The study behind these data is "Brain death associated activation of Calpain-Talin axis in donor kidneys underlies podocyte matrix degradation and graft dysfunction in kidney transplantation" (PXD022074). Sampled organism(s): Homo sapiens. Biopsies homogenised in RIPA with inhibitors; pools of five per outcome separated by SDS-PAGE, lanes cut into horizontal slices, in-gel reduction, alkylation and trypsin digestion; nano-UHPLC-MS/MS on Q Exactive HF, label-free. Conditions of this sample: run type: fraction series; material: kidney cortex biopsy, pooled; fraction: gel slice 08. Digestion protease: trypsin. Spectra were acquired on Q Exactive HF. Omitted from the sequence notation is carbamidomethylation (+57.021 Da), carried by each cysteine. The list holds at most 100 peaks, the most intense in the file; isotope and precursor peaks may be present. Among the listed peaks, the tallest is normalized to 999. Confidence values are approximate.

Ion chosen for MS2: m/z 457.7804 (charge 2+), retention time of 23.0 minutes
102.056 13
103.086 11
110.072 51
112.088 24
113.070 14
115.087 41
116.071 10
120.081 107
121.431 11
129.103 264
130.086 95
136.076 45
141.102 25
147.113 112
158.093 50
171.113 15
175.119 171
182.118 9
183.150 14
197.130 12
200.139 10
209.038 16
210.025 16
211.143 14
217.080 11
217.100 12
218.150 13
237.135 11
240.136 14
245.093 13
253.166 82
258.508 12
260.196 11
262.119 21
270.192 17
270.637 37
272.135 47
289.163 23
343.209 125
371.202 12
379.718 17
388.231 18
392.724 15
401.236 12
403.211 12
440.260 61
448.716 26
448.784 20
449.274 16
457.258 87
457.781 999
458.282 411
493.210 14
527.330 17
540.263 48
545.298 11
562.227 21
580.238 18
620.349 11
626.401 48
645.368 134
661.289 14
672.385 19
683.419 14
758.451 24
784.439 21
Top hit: LRGTVVGGR
ID confidence: confident, 99%
Other contenders: nothing close
Modifications: none; Molecular formula: C38H71N15O11; Matched intensity: 57%; Bonds covered: 6 of 8; Protein's organism: Homo sapiens
Peak labels: 175.119 (y1), 289.163 (y3), 388.231 (y4), 645.368 (y7), 401.236 (y8++), 270.192 (b2), 527.330 (b5), 626.401 (b6), 683.419 (b7), 158.093 (y1-NH3), 272.135 (y3-NH3), 371.202 (y4-NH3), 784.439 (y8-NH3), 392.724 (y8-NH3++), 253.166 (b2-NH3), 449.274 (prec-NH3++), 457.781 (prec++), 112.088 (immonium R-NH3), 458.282 (prec++ isotope)